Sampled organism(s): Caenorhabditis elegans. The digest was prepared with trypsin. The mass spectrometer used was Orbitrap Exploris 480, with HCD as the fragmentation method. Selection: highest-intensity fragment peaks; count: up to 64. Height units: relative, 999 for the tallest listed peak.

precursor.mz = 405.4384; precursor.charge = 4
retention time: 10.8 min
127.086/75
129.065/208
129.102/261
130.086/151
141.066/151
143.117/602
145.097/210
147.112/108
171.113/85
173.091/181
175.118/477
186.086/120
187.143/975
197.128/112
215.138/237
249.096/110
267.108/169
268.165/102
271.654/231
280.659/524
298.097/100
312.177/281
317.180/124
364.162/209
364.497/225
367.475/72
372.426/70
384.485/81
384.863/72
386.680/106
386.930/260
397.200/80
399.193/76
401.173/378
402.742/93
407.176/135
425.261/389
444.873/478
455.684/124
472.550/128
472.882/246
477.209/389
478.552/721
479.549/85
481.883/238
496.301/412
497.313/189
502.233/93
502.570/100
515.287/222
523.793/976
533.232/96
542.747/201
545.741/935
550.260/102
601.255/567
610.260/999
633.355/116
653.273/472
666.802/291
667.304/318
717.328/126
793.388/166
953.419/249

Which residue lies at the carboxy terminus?
R, arginine.

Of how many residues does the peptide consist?
It has 14 residues.

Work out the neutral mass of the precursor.
1617.724 Da; that is (m/z − 1.00728) times 4.

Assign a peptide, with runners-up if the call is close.
GGATIEHC[Carbamidomethyl]C[Carbamidomethyl]HALHR, 0.99

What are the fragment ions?
y9^2 (610.260), int(TI-CO) (187.143), y8^2 (545.741), y11^3 (478.552), y9-H2O^2 (601.255), y10^3 (444.873), y1 (175.118), y4 (496.301), y3 (425.261), y7^2 (477.209), y10^2 M+1 (667.304), y10^2 (666.802), y2 (312.177), y7 (953.419), int(TI) (215.138), y8^3 M+1 (364.497), int(AT-CO) (145.097), y8^3 (364.162), int(GA) (129.065), int(AT) (173.091), int(EH) (267.108), y6 (793.388), y9^3 (407.176), y11^2 (717.328), y5^2 (317.180), b3 (186.086), y5 (633.355), int(TI-H2O) (197.128), int(EH-H2O) (249.096), int(HC[Carbamidomethyl]) (298.097), y12^3 M+1 (502.570), y12^3 (502.233), y6^2 (397.200)

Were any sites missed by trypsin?
Zero.